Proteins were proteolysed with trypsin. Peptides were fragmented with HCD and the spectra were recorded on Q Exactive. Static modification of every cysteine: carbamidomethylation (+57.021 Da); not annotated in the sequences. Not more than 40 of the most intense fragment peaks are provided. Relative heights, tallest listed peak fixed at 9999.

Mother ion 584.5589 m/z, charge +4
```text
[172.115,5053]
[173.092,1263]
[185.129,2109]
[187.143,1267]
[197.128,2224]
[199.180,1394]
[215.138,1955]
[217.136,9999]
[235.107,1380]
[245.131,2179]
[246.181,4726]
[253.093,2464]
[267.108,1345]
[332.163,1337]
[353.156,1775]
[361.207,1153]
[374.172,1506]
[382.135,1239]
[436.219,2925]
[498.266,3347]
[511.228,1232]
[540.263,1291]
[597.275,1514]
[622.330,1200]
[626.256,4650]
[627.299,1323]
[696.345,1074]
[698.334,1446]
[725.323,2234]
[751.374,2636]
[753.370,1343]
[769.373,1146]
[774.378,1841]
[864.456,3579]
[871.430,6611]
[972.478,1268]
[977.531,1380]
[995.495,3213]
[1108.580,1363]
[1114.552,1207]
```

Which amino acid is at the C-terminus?
The residue is lysine (K).

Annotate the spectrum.
217.136 is a2 | 871.430 is y7 | 246.181 is y2 | 626.256 is int(PFEHD) | 498.266 is y4 | 995.495 is b9 | 436.219 is y7^2 | 253.093 is int(HD) | 725.323 is int(PFEHDV) | 197.128 is int(LT-H2O) | 245.131 is b2 | 185.129 is int(LA) | 215.138 is int(LT) | 774.378 is y6 | 353.156 is int(TNH) | 597.275 is b5 | 374.172 is int(PFE) | 1108.580 is b10 | 267.108 is int(EH) | 753.370 is b7 | 972.478 is y8 | 187.143 is int(LT-CO) | 173.092 is int(AT) | 382.135 is int(EHD) | 511.228 is int(PFEH) | 1114.552 is y10 | 361.207 is y3 | 696.345 is b6

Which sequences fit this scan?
{"MLTNHVGIELLAATPFEHDVK": 0.99}

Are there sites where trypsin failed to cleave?
Zero.

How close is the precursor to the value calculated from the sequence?
The mass error is +1.0 ppm, as the calculated m/z is 584.5583.

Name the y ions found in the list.
y2, y3, y4, y6, y7, y8 and y10.